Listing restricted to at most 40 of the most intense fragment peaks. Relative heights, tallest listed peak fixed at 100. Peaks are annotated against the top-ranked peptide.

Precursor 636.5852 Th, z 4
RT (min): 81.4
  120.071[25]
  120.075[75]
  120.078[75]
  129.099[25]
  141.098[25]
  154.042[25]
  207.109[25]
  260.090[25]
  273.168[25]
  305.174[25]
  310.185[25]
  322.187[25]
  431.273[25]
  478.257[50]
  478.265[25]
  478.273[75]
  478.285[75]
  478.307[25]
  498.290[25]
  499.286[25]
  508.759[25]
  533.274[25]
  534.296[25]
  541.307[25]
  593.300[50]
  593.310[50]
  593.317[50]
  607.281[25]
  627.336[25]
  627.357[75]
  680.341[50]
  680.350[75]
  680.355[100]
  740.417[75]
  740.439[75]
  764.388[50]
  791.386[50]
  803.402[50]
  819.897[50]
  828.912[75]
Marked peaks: 120.078 (imm F); 260.090 (internal-SDG); 305.174 (b6-H2O^2+); 310.185 (b3-H2O); 322.187 (y2); 478.273 (y4); 593.300 (y5); 627.336 (b6); 680.341 (y6); 740.439 (b7); 764.388 (y13^2+); 803.402 (b14-NH3^2+); 819.897 (y14-H2O^2+); 828.912 (y14^2+)
Best hit: KAQLGEIFEFDRSTLQSDGVFR (confidence 90%)
PTMs: none
Theoretical neutral mass: 2542.2816 Da
Precursor mass error: +11.8 ppm
Bond coverage: 8 of 21
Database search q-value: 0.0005
Taxon: Chlamydomonas reinhardtii
Order not shown by the fragments: K1-E6, F10-Q16, G19-V20, F21-R22

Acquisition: The sample derives from Chlamydomonas reinhardtii. Enzyme used for proteolysis: trypsin. Data acquired on TripleTOF 5600.